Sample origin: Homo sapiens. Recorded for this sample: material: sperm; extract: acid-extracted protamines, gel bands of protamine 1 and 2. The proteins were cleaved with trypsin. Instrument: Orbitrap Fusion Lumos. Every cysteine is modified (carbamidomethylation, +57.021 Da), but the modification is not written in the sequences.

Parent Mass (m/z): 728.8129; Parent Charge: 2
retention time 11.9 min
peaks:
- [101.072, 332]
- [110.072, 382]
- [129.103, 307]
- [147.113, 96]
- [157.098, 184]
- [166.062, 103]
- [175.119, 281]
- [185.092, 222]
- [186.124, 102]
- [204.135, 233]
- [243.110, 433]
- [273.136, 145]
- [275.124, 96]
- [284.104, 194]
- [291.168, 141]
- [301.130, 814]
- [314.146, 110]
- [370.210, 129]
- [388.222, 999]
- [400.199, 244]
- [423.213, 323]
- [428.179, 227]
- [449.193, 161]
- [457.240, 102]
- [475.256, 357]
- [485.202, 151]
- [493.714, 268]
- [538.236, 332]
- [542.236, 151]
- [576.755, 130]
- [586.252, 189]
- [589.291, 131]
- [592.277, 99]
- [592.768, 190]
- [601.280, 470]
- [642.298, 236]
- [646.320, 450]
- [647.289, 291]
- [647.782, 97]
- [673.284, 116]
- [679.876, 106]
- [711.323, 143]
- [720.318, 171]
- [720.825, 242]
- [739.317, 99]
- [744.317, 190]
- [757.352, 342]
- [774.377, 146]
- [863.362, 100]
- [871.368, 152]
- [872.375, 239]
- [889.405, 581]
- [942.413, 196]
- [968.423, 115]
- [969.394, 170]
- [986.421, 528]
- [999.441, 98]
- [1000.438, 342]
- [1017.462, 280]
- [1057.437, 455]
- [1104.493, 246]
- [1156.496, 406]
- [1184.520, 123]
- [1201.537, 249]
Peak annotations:
mz,ion
101.072,Imm-Q
110.072,Imm-H
175.119,y1
273.136,a2
301.130,b2
400.199,b3
642.298,y5
647.289,y11²⁺
739.317,y6-H2O
871.368,y7
942.413,y8
1057.437,y9
1156.496,y10
Call: YHVDANDHDQSR - 99%
PTMs: none; Chemical formula: C59H85N21O23; Mass error: -1.0 ppm; Intensity explained: 26%; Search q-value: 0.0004; Organism: Homo sapiens; Neutral mass: 1455.611 Da; Specificity: one end was not made by the enzyme; Order not shown by the fragments: N6-D7, H8-S11